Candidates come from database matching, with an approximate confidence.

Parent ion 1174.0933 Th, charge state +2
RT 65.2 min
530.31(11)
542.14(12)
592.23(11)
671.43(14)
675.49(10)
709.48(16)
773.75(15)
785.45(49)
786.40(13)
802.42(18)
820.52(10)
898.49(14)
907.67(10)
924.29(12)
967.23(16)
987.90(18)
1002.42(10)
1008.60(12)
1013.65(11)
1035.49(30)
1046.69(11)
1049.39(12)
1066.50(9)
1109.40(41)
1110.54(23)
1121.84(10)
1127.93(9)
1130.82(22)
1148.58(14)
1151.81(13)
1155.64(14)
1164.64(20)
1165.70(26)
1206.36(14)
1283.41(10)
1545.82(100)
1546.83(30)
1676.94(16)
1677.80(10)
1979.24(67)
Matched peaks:
  785.45 y7
  898.49 y8 +L
  1035.49 y9 +H
  1148.58 y10 +L
  1545.82 y13 +PNW
  773.75 y13++
  1676.94 y14 +M
  987.90 y17++ +NAL
  671.43 b6
  802.42 b7 +M
  1013.65 b9 +PN
  1979.24 b17
  530.31 a5
  786.40 y7 13C
  1546.83 y13 13C
  1677.80 y14 13C
Match: DKENALMPNWLHLPVGYHGR
Chance of being right: 90%
Chemical formula: C106H159N31O28S; Calculated monoisotopic mass: 2346.1692 Da; Error: +1.2 ppm; Intensity explained: 55%; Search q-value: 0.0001; Taxon: Homo sapiens; Neutral mass: 2346.172 Da

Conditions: The sample is from Homo sapiens. Proteomic profiling of tumor and paired non-tumor liver tissues from patients with early-stage hepatocellular carcinoma, used to define proteomic subtypes with different clinical outcomes and candidate therapeutic targets. Each sample was pre-fractionated and analysed label-free. The peptides come from proteins digested with trypsin. Fragmentation by HCD; spectra measured on Orbitrap Fusion. Low-resolution MS/MS; allow 0.5 m/z on fragment masses.